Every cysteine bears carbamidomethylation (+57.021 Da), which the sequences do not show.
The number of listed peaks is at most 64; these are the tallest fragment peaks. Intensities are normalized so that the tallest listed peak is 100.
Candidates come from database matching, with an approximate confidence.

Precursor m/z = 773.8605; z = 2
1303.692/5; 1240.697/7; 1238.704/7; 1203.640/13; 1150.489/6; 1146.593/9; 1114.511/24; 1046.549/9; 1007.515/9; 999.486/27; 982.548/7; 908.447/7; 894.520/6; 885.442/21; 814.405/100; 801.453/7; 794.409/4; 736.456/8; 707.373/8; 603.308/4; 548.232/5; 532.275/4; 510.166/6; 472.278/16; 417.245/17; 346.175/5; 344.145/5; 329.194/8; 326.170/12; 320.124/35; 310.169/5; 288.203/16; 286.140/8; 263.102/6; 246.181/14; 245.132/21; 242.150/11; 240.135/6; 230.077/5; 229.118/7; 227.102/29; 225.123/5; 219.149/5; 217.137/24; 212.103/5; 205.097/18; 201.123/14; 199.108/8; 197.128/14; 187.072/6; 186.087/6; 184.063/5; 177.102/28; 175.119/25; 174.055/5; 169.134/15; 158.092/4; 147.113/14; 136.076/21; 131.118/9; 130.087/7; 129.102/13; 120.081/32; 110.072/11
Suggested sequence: GFDLDNAPNADELR
Certainty: 99%
Chemical formula: C65H99N19O25; Mass error: +0.3 ppm
Peak labels: 175.119 -> y1; 288.203 -> y2; 417.245 -> y3; 532.275 -> y4; 603.308 -> y5; 814.405 -> y7; 885.442 -> y8; 999.486 -> y9; 1114.511 -> y10; 205.097 -> b2; 320.124 -> b3; 548.232 -> b5; 158.092 -> y1-17; 177.102 -> a2; 186.087 -> internal-NA; 187.072 -> internal-AD; 201.123 -> internal-DL-28; 212.103 -> internal-PN; 229.118 -> internal-DL; 230.077 -> internal-DN; 263.102 -> internal-FD; 344.145 -> internal-DLD; 120.081 -> immonium F

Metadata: The study covers Spodoptera frugiperda and Trichoplusia ni. Conditions of this sample: strain: Sf21; material: cells; extract: tryptic peptides, high pH reversed-phase prefractionated; method: MaxQuant Andromeda peak list, HCD FTMS. The enzyme used for digestion was trypsin. The software merged each recognised isotope cluster into one peak at charge 1.